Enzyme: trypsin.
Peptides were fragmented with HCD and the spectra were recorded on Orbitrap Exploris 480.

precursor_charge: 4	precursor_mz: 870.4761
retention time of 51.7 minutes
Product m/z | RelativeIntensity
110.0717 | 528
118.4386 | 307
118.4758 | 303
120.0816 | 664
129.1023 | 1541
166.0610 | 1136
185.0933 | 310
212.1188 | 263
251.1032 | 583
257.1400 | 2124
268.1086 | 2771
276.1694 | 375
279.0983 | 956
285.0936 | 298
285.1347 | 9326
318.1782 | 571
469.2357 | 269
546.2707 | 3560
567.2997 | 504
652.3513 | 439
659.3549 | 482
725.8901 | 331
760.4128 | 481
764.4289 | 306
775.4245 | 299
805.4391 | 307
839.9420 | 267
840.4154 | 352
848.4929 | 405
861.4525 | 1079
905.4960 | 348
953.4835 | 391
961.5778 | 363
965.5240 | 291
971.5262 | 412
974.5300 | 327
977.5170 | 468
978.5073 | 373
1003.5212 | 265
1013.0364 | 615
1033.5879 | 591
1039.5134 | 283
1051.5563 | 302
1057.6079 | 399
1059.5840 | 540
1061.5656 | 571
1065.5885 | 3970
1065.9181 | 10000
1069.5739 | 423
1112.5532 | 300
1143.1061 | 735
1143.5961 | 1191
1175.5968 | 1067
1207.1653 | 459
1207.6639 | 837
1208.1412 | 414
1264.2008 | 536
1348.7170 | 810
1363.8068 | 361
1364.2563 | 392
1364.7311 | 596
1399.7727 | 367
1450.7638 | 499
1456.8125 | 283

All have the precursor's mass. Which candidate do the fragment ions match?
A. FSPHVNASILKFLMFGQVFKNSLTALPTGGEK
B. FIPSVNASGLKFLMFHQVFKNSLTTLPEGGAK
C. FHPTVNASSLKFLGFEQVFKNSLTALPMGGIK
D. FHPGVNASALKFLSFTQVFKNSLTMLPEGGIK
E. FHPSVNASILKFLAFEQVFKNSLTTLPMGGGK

FHPSVNASILKFLAFEQVFKNSLTTLPMGGGK, labeled E.

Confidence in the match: 0.99
Ion assignments: 318.1782 y_4 | 546.2707 y_6 | 659.3549 y_7 | 760.4128 y_8 | 861.4525 y_9 | 974.5300 y_10 | 1061.5656 y_11 | 1175.5968 y_12 | 652.3513 y_13^2+ | 1450.7638 y_14 | 725.8901 y_14^2+ | 775.4245 y_15^2+ | 977.5170 y_18^2+ | 1013.0364 y_19^2+ | 1069.5739 y_20^2+ | 1143.1061 y_21^2+ | 1207.1653 y_22^2+ | 1065.5885 y_30^3+ | 285.1347 b_2 | 840.4154 b_8 | 953.4835 b_9 | 965.5240 b_17^2+ | 129.1023 y_1-18 | 257.1400 a_2 | 185.0933 internal-PS | 276.1694 internal-KF | 110.0717 imm. H | 120.0816 imm. F | 1065.9181 y_30^3+ iso1 | 1207.6639 y_22^2+ iso1